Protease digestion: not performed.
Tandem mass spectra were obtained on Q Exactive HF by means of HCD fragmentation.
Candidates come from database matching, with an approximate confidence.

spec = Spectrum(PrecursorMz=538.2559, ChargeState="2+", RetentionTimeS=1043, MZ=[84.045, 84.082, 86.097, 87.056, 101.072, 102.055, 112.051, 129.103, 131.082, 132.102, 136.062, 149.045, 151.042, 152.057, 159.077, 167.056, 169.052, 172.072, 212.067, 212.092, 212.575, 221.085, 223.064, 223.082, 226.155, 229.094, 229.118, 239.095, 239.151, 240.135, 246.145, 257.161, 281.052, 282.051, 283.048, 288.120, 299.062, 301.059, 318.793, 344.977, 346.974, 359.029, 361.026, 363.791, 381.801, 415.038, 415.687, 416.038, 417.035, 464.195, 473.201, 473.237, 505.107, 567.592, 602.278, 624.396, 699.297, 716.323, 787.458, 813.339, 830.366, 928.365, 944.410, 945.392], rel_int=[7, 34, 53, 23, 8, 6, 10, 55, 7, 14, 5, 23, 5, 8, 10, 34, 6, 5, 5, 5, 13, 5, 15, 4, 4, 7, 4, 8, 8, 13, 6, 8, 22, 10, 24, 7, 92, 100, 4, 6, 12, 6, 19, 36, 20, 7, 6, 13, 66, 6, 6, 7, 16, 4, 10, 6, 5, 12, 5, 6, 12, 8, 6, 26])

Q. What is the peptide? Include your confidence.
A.
1. KQSEENNNL, secure

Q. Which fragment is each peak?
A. 84.045 = imm. E-H2O, 84.082 = imm. K-NH3, 86.097 = imm. L/I, 87.056 = imm. N, 101.072 = imm. Q, 102.055 = imm. E, 132.102 = y1, 229.118 = y2-NH3, 239.151 = b2-H2O, 240.135 = b2-NH3, 246.145 = y2, 257.161 = b2, 415.687 = b7^2+, 464.195 = b8-NH3^2+, 473.237 = b4, 602.278 = b5, 699.297 = b6-NH3, 716.323 = b6, 813.339 = b7-NH3, 830.366 = b7, 944.410 = b8

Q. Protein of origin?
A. Retrotransposon-derived protein PEG10 (PEG10, Q86TG7), residues 22 to 30.